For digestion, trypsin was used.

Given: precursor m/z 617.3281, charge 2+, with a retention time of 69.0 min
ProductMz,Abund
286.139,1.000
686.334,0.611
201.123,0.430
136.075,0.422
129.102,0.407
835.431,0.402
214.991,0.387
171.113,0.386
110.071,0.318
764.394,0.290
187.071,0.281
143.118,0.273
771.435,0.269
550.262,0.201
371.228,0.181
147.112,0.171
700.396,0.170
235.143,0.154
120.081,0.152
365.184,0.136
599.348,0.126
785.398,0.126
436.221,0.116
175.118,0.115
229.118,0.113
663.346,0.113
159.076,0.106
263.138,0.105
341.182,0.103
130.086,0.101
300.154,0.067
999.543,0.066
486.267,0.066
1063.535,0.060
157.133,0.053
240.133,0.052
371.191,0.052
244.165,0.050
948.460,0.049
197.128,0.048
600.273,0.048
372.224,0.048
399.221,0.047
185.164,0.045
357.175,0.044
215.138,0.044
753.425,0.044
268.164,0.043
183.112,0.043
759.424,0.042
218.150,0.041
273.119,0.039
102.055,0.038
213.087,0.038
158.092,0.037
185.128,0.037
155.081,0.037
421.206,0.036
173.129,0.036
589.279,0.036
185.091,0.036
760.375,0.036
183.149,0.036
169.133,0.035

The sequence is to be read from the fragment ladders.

Taking the precursor at m/z 617.3281 with its charge of 2+, we get a neutral mass of 1232.642 Da.

The y-ion series, read from the C-terminus, with a start of 19.018 (water plus a proton):
y1 147.112: +128.094 = K
y2 218.150: +71.038 = A
y3 365.184: +147.034 = M(+15.99)
y4 436.221: +71.037 = A
y5 550.262: +114.041 = N
y6 663.346: +113.084 = L/I
y7 764.394: +101.048 = T
y8 835.431: +71.037 = A
y10 1063.535: +228.104 = a gap consistent with D + L/I, or E + V, or M + P, or N + N
Going from the last y ion to the whole peptide (MH+): 170.11 = a gap consistent with A + V, or G + L/I

b series, N-terminal residue first, counted from a proton (1.007):
b2 171.113: +170.106 = a gap consistent with A + V, or G + L/I
b3 286.139: +115.026 = D
b4 399.221: +113.082 = L/I

Together the steps give [170.106 Da]DLATLNAM(ox)AK, with each open stretch written as its mass. L is written for L/I.

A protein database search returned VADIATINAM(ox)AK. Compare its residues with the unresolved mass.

The gap of 170.106 is VA, calculated 170.106.
Its calculated mass is 1232.643 Da, and the precursor gives 1232.642.

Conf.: firm, 99%
Assignments: 286.14: b3; 201.12: y2-NH3; 129.10: y1-H2O; 835.43: y8; 171.11: b2; 764.39: y7; 187.07: internal-AD; 143.12: a2; 771.44: y8-CH4SO; 550.26: y5; 371.23: a4; 147.11: y1; 700.40: y7-CH4SO; 365.18: y3; 599.35: y6-CH4SO; 436.22: y4; 229.12: internal-DI; 663.35: y6; 159.08: internal-AD-CO; 130.09: y1-NH3; 300.15: internal-ADI; 999.54: y10-CH4SO; 486.27: y5-CH4SO; 1063.54: y10; 157.13: internal-IA-CO; 371.19: internal-ADIA; 197.13: internal-TI-H2O; 372.22: y4-CH4SO; 399.22: b4; 215.14: internal-TI; 218.15: y2; 185.13: internal-IA